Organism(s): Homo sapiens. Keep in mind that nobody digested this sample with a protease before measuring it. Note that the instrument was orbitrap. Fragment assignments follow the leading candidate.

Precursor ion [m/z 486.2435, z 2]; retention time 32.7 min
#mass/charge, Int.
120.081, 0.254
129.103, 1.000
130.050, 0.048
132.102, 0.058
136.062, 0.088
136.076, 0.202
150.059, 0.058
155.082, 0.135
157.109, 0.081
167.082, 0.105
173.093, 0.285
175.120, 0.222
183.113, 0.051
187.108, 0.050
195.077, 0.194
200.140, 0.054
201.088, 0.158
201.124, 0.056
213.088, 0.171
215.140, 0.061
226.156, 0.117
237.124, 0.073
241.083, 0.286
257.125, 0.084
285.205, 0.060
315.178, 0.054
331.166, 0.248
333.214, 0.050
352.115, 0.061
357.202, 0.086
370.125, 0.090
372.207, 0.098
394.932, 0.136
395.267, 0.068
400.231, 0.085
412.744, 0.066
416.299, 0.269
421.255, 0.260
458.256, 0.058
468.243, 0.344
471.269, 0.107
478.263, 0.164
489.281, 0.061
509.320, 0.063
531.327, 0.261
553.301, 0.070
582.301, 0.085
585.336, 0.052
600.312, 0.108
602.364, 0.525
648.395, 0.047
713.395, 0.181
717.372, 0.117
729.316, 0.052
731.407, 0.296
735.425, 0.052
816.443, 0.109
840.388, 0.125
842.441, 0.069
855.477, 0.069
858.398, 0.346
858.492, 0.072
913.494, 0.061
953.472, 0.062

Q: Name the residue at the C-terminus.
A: Leucine or isoleucine, L/I.

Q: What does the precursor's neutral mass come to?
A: 970.472 Da, which is the difference m/z − 1.00728 multiplied by 2.

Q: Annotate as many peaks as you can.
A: 132.10 (y1), 213.09 (a2), 241.08 (b2), 352.12 (b3-H2O), 357.20 (y6-H2O(2+)), 370.13 (b3), 400.23 (int. DRK), 416.30 (y3), 471.27 (int. ADRK), 531.33 (y4), 585.34 (y5-NH3), 602.36 (y5), 713.40 (y6-H2O), 731.41 (y6), 840.39 (b7), 842.44 (y7-H2O)

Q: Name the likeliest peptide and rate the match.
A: (-17.03)-QEEADRKL (99%)

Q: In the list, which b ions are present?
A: b2, b3 and b7.

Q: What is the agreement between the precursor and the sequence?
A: Using the theoretical m/z of 486.2433, one obtains an error of +0.5 ppm.

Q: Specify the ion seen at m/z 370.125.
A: m/z 370.125 is identified as b3, representing the first 3 residues (QEE), charge 1+.

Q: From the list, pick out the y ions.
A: y1, y3, y4, y5 and y6.